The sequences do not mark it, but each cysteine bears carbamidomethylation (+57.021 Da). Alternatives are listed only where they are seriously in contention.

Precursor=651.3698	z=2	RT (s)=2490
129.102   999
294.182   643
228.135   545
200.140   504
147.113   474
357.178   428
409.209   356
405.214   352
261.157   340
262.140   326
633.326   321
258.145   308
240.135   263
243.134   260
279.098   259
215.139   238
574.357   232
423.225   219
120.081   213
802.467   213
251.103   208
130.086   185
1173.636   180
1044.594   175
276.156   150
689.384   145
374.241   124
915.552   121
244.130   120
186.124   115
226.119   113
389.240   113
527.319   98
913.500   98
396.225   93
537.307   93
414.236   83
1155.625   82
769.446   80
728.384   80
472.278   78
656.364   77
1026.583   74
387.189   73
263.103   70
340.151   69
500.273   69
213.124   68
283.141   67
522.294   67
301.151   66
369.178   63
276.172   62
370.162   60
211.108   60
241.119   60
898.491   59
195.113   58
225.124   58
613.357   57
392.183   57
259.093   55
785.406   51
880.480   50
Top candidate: KEEILDGKIEK (prob. 99%)
Modified residues: none; Share of listed intensity explained: 40%; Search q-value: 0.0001; Source protein: Ribonuclease Y (rny, Q8RHT2); Residues: 89-99
Peak annotations:
129.10: y(1)-H2O+
147.11: y(1)+
258.15: b(2)+
240.14: b(2)-H2O+
574.36: y(5)+
802.47: y(7)+
130.09: y(1)-NH3+
1173.64: y(10)+
1044.59: y(9)+
276.16: y(2)+
689.38: y(6)+
915.55: y(8)+
389.24: y(3)+
913.50: b(8)+
414.24: internal LDGK
1155.63: b(10)+
728.38: b(6)+
472.28: a(4)+
1026.58: b(9)+
387.19: b(3)+
500.27: b(4)+
301.15: internal DGK
369.18: b(3)-H2O+
370.16: b(3)-NH3+
241.12: b(2)-NH3+
613.36: b(5)+
785.41: b(7)+

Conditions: The origin of the sample is Fusobacterium nucleatum subsp. nucleatum ATCC 23726. Sample details: strain: ATCC 23726; material: cells; genome: NZ_CP028109.1. Digestion protease: trypsin. Acquisition details: instrument Orbitrap Fusion, fragmentation HCD.